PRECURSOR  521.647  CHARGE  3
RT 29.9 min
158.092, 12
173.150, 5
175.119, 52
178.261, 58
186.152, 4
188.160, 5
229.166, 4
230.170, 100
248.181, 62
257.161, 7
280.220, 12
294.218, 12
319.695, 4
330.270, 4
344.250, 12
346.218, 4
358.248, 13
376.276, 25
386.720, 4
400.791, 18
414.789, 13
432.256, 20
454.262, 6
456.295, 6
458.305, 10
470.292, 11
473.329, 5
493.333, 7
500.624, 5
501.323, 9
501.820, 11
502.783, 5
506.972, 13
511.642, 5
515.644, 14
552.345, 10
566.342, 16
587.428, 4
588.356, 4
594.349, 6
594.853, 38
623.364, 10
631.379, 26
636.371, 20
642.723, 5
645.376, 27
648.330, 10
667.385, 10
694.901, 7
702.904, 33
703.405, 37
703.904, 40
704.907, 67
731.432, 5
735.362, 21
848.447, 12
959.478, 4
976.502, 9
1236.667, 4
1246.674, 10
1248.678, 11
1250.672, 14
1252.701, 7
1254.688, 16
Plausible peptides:
  [TMT6plex]-K[TMT6plex]QLSSEGTVR (secure)
Modified residues: a TMT 6/10/11-plex tag on the N-terminus and a TMT 6/10/11-plex tag on K1
Chemical formula: C61[13C]8H121N17[15N]2O21
Neutral mass: 1561.919 Da
Interpreted peaks:
175.119  y1
432.256  y4
648.330  y6
735.362  y7
848.447  y8
976.502  y9
587.428  b1
294.218  b1²⁺
358.248  b2²⁺
414.789  b3²⁺
458.305  b4²⁺
501.820  b5²⁺
566.342  b6²⁺
594.853  b7²⁺
645.376  b8²⁺
158.092  y1-NH3
257.161  y2-NH3
959.478  y9-NH3
636.371  b8-H2O²⁺
515.644  parent-H2O³⁺
230.170  tag ion

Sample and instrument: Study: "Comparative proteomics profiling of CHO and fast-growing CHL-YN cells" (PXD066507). Organism of origin: Cricetulus griseus. Sample details: tmt channels: CHO-K1-IgG cells, CHL-YN-IgG cells, lung tissue (triplicates); fraction: 12. Enzymatic digestion was performed using trypsin. The fragmentation method was HCD, and the measurements were made on Orbitrap Fusion Lumos.